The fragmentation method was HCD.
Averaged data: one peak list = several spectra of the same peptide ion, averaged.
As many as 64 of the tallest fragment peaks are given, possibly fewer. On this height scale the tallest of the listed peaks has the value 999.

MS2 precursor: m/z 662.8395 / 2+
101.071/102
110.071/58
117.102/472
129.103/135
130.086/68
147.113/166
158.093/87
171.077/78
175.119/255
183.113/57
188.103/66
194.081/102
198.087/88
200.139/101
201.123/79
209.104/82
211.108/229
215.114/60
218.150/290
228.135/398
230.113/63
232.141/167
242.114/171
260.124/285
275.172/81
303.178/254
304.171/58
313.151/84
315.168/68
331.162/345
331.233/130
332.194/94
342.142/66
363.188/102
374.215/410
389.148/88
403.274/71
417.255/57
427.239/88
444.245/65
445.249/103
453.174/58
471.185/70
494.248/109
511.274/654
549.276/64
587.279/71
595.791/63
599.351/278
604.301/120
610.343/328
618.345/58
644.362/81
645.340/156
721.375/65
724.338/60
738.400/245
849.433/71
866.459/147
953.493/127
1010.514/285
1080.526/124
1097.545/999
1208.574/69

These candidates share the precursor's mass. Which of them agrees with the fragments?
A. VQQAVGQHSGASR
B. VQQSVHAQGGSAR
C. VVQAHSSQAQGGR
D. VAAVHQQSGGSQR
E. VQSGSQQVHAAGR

E
Matched b and y fragment ions: 5 for A, 4 for B, 2 for C, 2 for D and 15 for E.

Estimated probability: 99%
Annotated peaks: Q immonium = 101.071, H immonium = 110.071, y1-NH3+ = 158.093, y1+ = 175.119, a2+ = 200.139, int HA = 209.104, b2-NH3+ = 211.108, y2-NH3+ = 215.114, b2+ = 228.135, y2+ = 232.141, y3+ = 303.178, b3+ = 315.168, y4+ = 374.215, y5-NH3+ = 494.248, y5+ = 511.274, y11++ = 549.276, b6+ = 587.279, y12-H2O++ = 604.301, y6+ = 610.343, y7-NH3+ = 721.375, y7+ = 738.400, y8-NH3+ = 849.433, y8+ = 866.459, y9+ = 953.493, y10+ = 1010.514, y11-NH3+ = 1080.526, y11+ = 1097.545, y12-NH3+ = 1208.574